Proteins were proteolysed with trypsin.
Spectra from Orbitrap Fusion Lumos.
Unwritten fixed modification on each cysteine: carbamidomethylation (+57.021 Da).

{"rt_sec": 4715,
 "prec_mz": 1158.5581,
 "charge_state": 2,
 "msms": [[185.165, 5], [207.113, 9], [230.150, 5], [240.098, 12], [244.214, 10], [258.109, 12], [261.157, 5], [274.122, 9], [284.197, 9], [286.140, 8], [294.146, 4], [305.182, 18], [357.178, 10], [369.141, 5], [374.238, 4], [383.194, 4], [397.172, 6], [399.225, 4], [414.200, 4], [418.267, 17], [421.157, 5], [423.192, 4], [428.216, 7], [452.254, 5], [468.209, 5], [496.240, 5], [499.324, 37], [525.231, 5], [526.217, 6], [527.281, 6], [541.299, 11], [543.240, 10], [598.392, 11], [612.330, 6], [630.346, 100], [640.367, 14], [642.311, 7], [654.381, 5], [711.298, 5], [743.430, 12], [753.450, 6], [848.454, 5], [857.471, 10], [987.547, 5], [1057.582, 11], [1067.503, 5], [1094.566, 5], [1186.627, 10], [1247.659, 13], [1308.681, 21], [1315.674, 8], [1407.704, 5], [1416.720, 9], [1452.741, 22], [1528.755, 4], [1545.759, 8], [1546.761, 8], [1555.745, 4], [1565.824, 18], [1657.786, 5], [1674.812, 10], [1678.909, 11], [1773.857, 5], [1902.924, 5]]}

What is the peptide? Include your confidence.
GVEQEVEETEESLNIPDIGTK
Estimated confidence: almost certain
Alternative assignments: nothing close

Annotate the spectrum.
305.182  y3
418.267  y4
630.346  y6
743.430  y7
857.471  y8
1057.582  y10
1186.627  y11
1315.674  y12
1416.720  y13
1545.759  y14
1674.812  y15
1773.857  y16
1902.924  y17
286.140  b3
414.200  b4
543.240  b5
642.311  b6
230.150  y2-H2O
612.330  y6-H2O
1528.755  y14-NH3
1657.786  y15-NH3
397.172  b4-NH3
525.231  b5-H2O
526.217  b5-NH3
240.098  int. EQ-H2O
258.109  int. EQ
357.178  int. VEQ
383.194  int. PDIG
1546.761  y14 isotope

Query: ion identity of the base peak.
m/z: 630.346 | Ion: y6 | Description: the last 6 residues (PDIGTK), charge 1+